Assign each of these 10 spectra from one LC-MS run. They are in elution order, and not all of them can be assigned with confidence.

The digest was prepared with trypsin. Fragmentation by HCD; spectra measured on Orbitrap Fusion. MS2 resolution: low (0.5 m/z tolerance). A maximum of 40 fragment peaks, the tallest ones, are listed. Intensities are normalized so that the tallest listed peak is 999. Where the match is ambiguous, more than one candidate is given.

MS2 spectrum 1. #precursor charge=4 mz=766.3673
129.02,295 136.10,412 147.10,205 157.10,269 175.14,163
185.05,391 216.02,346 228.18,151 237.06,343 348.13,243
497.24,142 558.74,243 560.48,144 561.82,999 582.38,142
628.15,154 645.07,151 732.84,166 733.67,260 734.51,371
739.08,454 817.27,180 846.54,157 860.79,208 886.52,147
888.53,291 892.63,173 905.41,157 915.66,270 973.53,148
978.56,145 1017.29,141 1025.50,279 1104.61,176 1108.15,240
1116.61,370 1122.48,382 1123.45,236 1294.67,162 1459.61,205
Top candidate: SPYSTFYPPYHSPELATPPGHGTLDNSK selected as M+2, 0.90
Precursor neutral mass: 3061.440 Da (M+2 peak)
Order not shown by the fragments: S1-P2, Y3-Y7, P8-S12, P13-L15, A16-T17, P19-H21, G22-S27
Ion assignments: y(1) at 147.10, y(7) at 734.51, y(10) at 1025.50, y(11) at 1122.48, y(11)^2 at 561.82, y(13) at 1294.67, y(16)^2 at 817.27, y(21)^2 at 1108.15, y(21)^3 at 739.08, b(2) at 185.05, y(1)-H2O at 129.02, y(11)-H2O at 1104.61, a(2) at 157.10, y(3) or b(3) at 348.13, y(17)^2 or b(24)-H2O^3 at 860.79, y(25)^3 or b(25)^3 at 905.41, imm Y at 136.10, y(11) isotope at 1123.45

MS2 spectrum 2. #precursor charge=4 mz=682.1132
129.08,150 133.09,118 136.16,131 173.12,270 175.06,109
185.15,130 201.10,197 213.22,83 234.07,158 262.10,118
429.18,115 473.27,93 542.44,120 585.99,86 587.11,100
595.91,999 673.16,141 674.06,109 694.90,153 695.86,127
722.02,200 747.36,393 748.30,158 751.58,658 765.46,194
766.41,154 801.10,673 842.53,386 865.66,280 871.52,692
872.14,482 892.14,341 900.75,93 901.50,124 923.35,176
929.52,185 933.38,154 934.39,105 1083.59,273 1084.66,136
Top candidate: ISN(+0.98)GEGVERVFQTHSPVVDSIAVKR, 0.60 or ISNGEGVER(+0.98)VFQTHSPVVDSIAVKR, 0.20
The doubt is over which residue is modified.
Precursor neutral mass: 2724.424 Da
Ion assignments, assuming the first: y(1) at 175.06, y(4) at 473.27, y(6) at 673.16, y(10) at 1083.59, y(11)^2 at 585.99, y(15)^2 at 842.53, y(16)^2 at 892.14, y(24)^3 at 871.52, b(2) at 201.10, b(21)^3 at 751.58, a(2) at 173.12, y(10)^2 or b(15)-H2O^3 at 542.44, y(10) isotope at 1084.66

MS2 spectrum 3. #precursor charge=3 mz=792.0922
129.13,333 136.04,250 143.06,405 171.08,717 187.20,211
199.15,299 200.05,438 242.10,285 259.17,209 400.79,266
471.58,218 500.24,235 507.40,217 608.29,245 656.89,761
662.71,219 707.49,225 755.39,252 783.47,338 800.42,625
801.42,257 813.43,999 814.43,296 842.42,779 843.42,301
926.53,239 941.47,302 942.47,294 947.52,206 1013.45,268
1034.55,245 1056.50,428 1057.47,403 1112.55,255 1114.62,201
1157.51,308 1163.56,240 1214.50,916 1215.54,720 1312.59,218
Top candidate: VKDDLQ(+0.98)ELAVVESFPTKIEGR, 0.70 or VKDDLQELAVVESFPTKIEGR selected as M+1, 0.05
Deamidation and a 13C precursor both add about 1 Da.
Precursor neutral mass: 2373.255 Da
Ion assignments, assuming the first: y(7) at 800.42, y(7)^2 at 400.79, y(8) at 947.52, y(9) at 1034.55, y(10) at 1163.56, b(8)^2 at 471.58, b(9) at 1013.45, b(9)^2 at 507.40, b(10) at 1112.55, a(2) at 200.05, y(7) isotope at 801.42

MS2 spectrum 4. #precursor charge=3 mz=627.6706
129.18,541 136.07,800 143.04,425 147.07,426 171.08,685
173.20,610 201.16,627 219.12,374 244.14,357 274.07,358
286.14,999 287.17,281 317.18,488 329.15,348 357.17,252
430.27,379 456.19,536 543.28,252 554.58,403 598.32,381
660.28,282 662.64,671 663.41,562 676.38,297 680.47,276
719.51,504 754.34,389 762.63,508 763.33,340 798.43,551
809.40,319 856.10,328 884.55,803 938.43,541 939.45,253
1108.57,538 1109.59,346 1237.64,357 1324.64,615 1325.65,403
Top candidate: LGDASLSEGLEQ(+0.98)HLLGLK, 0.99
Precursor neutral mass: 1879.990 Da
Order not shown by the fragments: G9-L10, G16-L17
Ion assignments: y(1) at 147.07, y(3) at 317.18, y(4) at 430.27, y(5) at 543.28, y(6) at 680.47, y(7) at 809.40, y(8) at 938.43, y(10) at 1108.57, y(10)^2 at 554.58, y(11) at 1237.64, y(12) at 1324.64, y(12)^2 at 662.64, y(13)^2 at 719.51, y(14)^2 at 763.33, y(15)^2 at 798.43, y(16)^2 at 856.10, y(17)^2 at 884.55, b(2) at 171.08, b(3) at 286.14, b(4) at 357.17, a(2) at 143.04, y(8) isotope at 939.45, y(10) isotope at 1109.59, y(12) isotope at 1325.65

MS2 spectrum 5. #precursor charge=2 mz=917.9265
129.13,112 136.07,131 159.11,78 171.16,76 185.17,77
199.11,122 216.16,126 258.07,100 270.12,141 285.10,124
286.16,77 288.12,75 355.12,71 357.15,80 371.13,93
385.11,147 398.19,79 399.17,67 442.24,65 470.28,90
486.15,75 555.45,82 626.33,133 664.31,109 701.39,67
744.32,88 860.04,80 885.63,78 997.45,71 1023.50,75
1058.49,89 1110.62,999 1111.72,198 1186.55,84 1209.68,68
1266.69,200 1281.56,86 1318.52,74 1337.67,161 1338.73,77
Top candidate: SQSLTMQDELNAVFHN selected as M+1, 0.90
Precursor neutral mass: 1833.838 Da (M+1 peak)
Order not shown by the fragments: S1-Q2, S3-M6, D8-L10, N11-A12, V13-F14, H15-N16
Ion assignments: y(2) at 270.12, y(6) at 701.39, y(9) at 1058.49, y(10) at 1186.55, b(2) at 216.16, b(12) at 1318.52, b(2)-NH3 at 199.11, b(3)-H2O at 285.10, b(4)-H2O at 398.19

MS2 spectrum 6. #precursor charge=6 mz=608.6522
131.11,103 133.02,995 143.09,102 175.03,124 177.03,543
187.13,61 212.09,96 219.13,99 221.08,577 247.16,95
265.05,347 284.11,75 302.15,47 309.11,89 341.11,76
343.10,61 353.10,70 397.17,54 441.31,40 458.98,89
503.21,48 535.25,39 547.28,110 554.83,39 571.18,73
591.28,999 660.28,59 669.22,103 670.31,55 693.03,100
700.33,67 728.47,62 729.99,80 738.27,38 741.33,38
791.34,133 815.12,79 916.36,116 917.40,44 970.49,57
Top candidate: STIFPNMIGLTIAVHN(+0.98)GRQHVPVFVTDEMVGHK selected as M+1, 0.75 or STIFPNMIGLTIAVHNGRQHVPVFVTDEMVGHK selected as M+2, 0.10
Deamidation and a 13C precursor both add about 1 Da.
Precursor neutral mass: 3645.870 Da (M+1 peak)
Ion assignments, assuming the first: y(3) at 341.11, y(4)^2 at 221.08, y(5) at 571.18, y(6) at 700.33, y(8) at 916.36, y(8)^2 at 458.98, b(3) at 302.15, b(6) at 660.28, b(7) at 791.34, y(8) isotope at 917.40

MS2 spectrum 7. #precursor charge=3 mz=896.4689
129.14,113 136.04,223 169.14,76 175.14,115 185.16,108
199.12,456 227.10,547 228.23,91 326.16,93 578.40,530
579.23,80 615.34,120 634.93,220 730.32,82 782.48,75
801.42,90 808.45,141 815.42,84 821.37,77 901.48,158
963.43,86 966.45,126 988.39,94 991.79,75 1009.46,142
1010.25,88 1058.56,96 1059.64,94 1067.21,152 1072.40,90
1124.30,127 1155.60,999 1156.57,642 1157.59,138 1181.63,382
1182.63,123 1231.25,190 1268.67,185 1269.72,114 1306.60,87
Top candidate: LLVDNN(+0.98)SEGEYAIIPASVADKIAQR, 0.75 or LLVDN(+0.98)NSEGEYAIIPASVADKIAQR, 0.20
The doubt is over which residue is modified.
Precursor neutral mass: 2686.385 Da
Ion assignments, assuming the first: y(1) at 175.14, y(5) at 615.34, y(6) at 730.32, y(7) at 801.42, y(10) at 1058.56, y(11) at 1155.60, y(11)^2 at 578.40, y(12) at 1268.67, y(12)^2 at 634.93, y(15)^2 at 808.45, y(17)^2 at 901.48, y(18)^2 at 966.45, y(19)^2 at 1009.46, y(20)^2 at 1067.21, y(21)^2 at 1124.30, y(22)^2 at 1181.63, y(23)^2 at 1231.25, y(23)^3 at 821.37, b(2) at 227.10, b(3) at 326.16, b(10) at 1072.40, b(12) at 1306.60, b(15)^2 at 815.42, a(2) at 199.12, imm Y at 136.04, y(11) isotope at 1156.57, y(12) isotope at 1269.72

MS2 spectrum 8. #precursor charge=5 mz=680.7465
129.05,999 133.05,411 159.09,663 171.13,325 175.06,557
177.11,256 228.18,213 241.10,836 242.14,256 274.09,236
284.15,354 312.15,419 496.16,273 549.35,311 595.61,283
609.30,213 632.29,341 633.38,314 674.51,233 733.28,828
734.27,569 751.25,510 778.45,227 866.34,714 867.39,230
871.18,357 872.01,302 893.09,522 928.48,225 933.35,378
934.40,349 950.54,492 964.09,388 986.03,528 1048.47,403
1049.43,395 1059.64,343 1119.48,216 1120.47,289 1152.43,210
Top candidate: LGIVKPWNSTWFAN(+0.98)TKEFADNLDSDFKVR, 0.85 or LGIVKPWNSTWFANTKEFADN(+0.98)LDSDFKVR, 0.10
The doubt is over which residue is modified.
Precursor neutral mass: 3398.696 Da
Order not shown by the fragments: L1-G2, V4-K5, P6-T10, T15-K16, E17-L22, S24-D25, F26-K27
Ion assignments, assuming the first: y(1) at 175.06, y(2) at 274.09, y(4) at 549.35, y(6) at 751.25, y(7) at 866.34, y(13)^2 at 778.45, y(15)^2 at 893.09, y(15)^3 at 595.61, y(16)^2 at 950.54, y(17)^2 at 986.03, y(18)^2 at 1059.64, y(19)^2 at 1152.43, y(24)^3 at 964.09, b(2) at 171.13, b(3) at 284.15, imm W at 159.09, y(7) isotope at 867.39

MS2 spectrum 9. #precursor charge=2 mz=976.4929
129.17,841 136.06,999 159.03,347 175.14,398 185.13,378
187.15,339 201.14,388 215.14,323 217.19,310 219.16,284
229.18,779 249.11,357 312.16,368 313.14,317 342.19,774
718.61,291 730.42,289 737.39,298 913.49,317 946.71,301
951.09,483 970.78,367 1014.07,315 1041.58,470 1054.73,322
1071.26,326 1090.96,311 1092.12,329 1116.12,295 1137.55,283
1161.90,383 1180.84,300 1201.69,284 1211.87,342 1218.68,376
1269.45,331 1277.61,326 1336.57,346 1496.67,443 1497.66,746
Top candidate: VEILPMMYLALSYDHR selected as M+1, 0.99
Precursor neutral mass: 1950.971 Da (M+1 peak)
Order not shown by the fragments: V1-E2, P5-M7, Y8-D14
Ion assignments: y(1) at 175.14, y(2) at 312.16, y(9) at 1137.55, y(12) at 1496.67, b(2) at 229.18, b(3) at 342.19, a(2) at 201.14, imm Y at 136.06

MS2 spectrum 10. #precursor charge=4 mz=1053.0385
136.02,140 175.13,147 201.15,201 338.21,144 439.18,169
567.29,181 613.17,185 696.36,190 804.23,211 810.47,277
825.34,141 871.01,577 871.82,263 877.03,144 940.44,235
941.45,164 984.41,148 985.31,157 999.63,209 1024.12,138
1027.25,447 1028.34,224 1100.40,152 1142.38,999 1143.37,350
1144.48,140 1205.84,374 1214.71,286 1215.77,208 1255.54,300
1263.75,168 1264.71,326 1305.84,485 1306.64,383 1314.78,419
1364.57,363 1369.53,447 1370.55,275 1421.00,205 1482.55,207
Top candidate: LSNAQVIDVTKMPNN(+0.98)GRVIFGATVTVLNLDSDEEQTYR, 0.45 or LSNAQVIDVTKMPNNGRVIFGATVTVLNLDSDEEQTYR selected as M+1, 0.10 or LSNAQVIDVTKMPN(+0.98)NGRVIFGATVTVLNLDSDEEQTYR, 0.10 or LSN(+0.98)AQVIDVTKMPNNGRVIFGATVTVLNLDSDEEQTYR, 0.10
Precursor neutral mass: 4208.125 Da
Ion assignments, assuming the first: y(1) at 175.13, y(2) at 338.21, y(3) at 439.18, y(4) at 567.29, y(5) at 696.36, y(6) at 825.34, y(8) at 1027.25, y(9) at 1142.38, y(10) at 1255.54, y(11) at 1369.53, y(12) at 1482.55, y(22)^2 at 1263.75, b(2) at 201.15, b(6) at 613.17, b(20)^2 at 1100.40, b(23)^2 at 1214.71, b(23)^3 at 810.47, b(25)^2 at 1314.78, b(25)^3 at 877.03, b(26)^2 at 1364.57, b(27)^2 at 1421.00, b(23)-H2O^2 at 1205.84, b(25)-H2O^2 at 1305.84, y(7) or b(9) at 940.44, imm Y at 136.02, y(8) isotope at 1028.34, y(9) isotope at 1143.37, y(11) isotope at 1370.55